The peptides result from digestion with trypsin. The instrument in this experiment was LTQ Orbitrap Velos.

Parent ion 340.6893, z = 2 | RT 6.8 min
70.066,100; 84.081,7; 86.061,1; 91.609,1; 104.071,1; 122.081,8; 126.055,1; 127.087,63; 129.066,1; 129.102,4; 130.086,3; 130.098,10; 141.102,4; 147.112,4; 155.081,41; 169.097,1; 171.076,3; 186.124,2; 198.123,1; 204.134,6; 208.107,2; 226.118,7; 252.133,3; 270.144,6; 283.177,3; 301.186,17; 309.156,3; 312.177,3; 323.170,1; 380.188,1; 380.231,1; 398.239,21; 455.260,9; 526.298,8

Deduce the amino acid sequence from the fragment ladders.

At charge 2+, a precursor m/z of 340.6893 gives a neutral mass of 679.364 Da.

y series (read from the C-terminus; start 19.018, water plus a proton):
y1 147.112: +128.094 = K
y2 204.134: +57.022 = G
y3 301.186: +97.052 = P
y4 398.239: +97.053 = P
y5 455.260: +57.021 = G
y6 526.298: +71.038 = A
From the end of the y ladder to the whole peptide (MH+): 154.07 = a gap (could be G + P, in either order)

Series: b; read from: N-terminus; start: a proton (1.007):
b2 155.081: +154.074 = a gap (could be G + P, in either order)
b3 226.118: +71.037 = A
b5 380.188: +154.070 = a gap (could be G + P, in either order)
MH+ less water exceeds the last b ion by 282.17, corresponding to residues left unassigned

From these steps alone: [154.074 Da]AGPPGK.

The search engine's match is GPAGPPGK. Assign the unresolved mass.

- GP: calculated 154.074, observed 154.074
The peptide's calculated mass is 679.365 Da.

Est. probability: 99%
Marked peaks: 147.112 -> y1; 204.134 -> y2; 301.186 -> y3; 398.239 -> y4; 455.260 -> y5; 526.298 -> y6; 312.177 -> y7 2+; 155.081 -> b2; 226.118 -> b3; 380.188 -> b5; 129.102 -> y1-H2O; 130.086 -> y1-NH3; 186.124 -> y2-H2O; 283.177 -> y3-H2O; 380.231 -> y4-H2O; 208.107 -> b3-H2O; 127.087 -> a2; 198.123 -> a3; 129.066 -> int(AG); 141.102 -> int(PA-CO); 169.097 -> int(PA); 252.133 -> int(GPP); 309.156 -> int(GPPG); 323.170 -> int(PAGP); 70.066 -> P immonium; 84.081 -> K-NH3 immonium